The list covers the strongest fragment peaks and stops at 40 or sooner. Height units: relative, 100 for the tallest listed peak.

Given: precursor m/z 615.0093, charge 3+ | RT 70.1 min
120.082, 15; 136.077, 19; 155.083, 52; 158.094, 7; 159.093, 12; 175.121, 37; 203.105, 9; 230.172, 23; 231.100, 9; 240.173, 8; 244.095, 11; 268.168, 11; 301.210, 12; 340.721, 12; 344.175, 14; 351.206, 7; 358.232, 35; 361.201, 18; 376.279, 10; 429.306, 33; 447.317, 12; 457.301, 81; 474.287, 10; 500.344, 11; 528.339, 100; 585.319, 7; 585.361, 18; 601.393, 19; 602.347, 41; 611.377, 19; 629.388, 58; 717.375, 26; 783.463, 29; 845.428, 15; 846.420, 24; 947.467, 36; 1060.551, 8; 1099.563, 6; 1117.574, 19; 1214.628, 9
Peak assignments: 175.121 (y1 +R), 361.201 (y2 +W), 474.287 (y3 +L), 602.347 (y4 +Q), 717.375 (y5 +D), 846.420 (y6 +E), 947.467 (y7 +T), 1060.551 (y8 +L), 1117.574 (y9 +G), 1214.628 (y10 +P), 301.210 (b1 +(+229.16)-A), 358.232 (b2 +G), 457.301 (b3 +V), 528.339 (b4 +A), 629.388 (b5 +T), 783.463 (b7 +PG), 158.094 (y1-NH3), 344.175 (y2-NH3), 585.319 (y4-NH3), 1099.563 (y9-H2O), 611.377 (b5-H2O), 429.306 (a3), 500.344 (a4), 601.393 (a5), 155.083 (int(PG)), 203.105 (int(TE-CO)), 231.100 (int(TE)), 244.095 (int(DQ)), 268.168 (int(PGL)), 159.093 (Imm-W), 230.172 (tag ion)
Possible identities: {"(+229.16)-AGVATPGLTEDQLWR": "high"}
Chemical formula: C79[13C]4H132N21[15N]O25 | Theoretical neutral mass: 1841.9839 Da | Error: +12.0 ppm | Share of listed intensity explained: 87% | Bonds covered: 14 of 14 | Protein: Sideroflexin-3 (Sfxn3, Q91V61) | Observed mass: 1842.006 Da | Residues whose order the peaks leave open: none

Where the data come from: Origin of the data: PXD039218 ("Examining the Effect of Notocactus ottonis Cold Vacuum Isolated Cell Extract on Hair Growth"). Conditions of this sample: organism: Mus musculus; material: skin; treatment: vehicle (propylene glycol, ethanol, water); time: 1 week; fraction: 4. The protease used was trypsin. Peptides were fragmented with HCD and the spectra were recorded on Q Exactive.